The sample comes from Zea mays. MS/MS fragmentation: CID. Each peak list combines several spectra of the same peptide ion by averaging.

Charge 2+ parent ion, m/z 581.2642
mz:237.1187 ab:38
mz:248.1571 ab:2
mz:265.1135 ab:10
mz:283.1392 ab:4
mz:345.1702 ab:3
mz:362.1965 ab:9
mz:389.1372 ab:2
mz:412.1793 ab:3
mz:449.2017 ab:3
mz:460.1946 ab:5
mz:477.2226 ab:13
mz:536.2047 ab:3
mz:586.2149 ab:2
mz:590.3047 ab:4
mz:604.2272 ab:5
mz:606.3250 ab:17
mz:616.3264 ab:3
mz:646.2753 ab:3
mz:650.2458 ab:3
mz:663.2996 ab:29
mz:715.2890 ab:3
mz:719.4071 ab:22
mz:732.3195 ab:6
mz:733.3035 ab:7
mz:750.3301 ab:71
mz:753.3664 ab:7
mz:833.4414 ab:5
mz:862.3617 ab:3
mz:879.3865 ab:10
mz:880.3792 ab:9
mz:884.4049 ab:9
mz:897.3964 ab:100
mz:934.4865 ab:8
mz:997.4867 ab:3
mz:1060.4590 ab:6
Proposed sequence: TYFSWDNTK
Confidence: 99%
Competing matches: -
Modified residues: none
Matched intensity: 77%
Backbone bonds with an ion: 7 of 8
Matched peaks:
237.1187 → a2
248.1571 → y2
265.1135 → b2
345.1702 → y3-NH3
362.1965 → y3
389.1372 → SWD internal
412.1793 → b3
449.2017 → y7^2+
460.1946 → y4-NH3
477.2226 → y4
536.2047 → FSWD internal
646.2753 → y5-NH3
663.2996 → y5
732.3195 → y6-H2O
733.3035 → y6-NH3
750.3301 → y6
879.3865 → y7-H2O
880.3792 → y7-H2O M+1
897.3964 → y7
1060.4590 → y8